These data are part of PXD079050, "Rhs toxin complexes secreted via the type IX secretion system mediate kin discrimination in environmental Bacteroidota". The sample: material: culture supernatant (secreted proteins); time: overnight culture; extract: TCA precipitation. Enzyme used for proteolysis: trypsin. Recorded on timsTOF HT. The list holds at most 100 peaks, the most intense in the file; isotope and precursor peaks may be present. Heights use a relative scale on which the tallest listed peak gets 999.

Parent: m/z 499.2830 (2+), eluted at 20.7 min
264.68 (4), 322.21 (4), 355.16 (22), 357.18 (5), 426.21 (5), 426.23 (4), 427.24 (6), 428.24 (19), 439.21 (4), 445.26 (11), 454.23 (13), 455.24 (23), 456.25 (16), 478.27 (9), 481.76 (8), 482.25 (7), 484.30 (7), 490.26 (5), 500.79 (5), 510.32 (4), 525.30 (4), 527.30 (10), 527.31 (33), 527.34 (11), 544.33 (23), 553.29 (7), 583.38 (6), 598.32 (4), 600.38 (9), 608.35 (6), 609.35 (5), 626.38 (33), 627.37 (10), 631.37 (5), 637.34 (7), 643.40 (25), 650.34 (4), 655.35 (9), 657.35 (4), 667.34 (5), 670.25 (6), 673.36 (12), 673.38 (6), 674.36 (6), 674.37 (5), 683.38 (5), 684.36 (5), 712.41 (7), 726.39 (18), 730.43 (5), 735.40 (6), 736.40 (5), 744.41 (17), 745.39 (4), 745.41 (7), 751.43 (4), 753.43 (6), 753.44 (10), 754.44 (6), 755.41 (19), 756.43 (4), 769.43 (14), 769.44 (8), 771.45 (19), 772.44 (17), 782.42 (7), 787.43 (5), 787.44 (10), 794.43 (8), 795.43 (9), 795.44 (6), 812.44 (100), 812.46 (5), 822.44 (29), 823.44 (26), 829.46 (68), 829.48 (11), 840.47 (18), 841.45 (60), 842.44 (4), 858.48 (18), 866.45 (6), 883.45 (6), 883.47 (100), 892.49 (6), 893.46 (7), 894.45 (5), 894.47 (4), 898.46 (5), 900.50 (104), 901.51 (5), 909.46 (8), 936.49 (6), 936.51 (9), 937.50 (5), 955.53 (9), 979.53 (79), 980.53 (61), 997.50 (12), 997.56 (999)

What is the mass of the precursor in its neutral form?
The value is 996.551 Da, the product of (m/z − 1.00728) and 2.

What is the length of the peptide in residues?
Number of residues: 9.

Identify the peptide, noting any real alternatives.
* PAGEVVNRR (99%)

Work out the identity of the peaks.
997.56 [p] | 900.50 [y8] | 812.44 [y7-NH3] | 883.47 [y8-NH3] | 829.46 [y7] | 527.31 [y4-NH3] | 626.38 [y5-NH3] | 643.40 [y5] | 544.33 [y4] | 355.16 [b4] | 755.41 [y6-NH3] | 428.24 [y3-NH3] | 454.23 [b5] | 445.26 [y3] | 553.29 [b6] | 357.18 [int. AGEV] | 667.34 [b7] | 322.21 [y5(2+)] | 525.30 [a6]

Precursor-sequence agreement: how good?
Computed m/z 499.2805, giving +5.0 ppm error.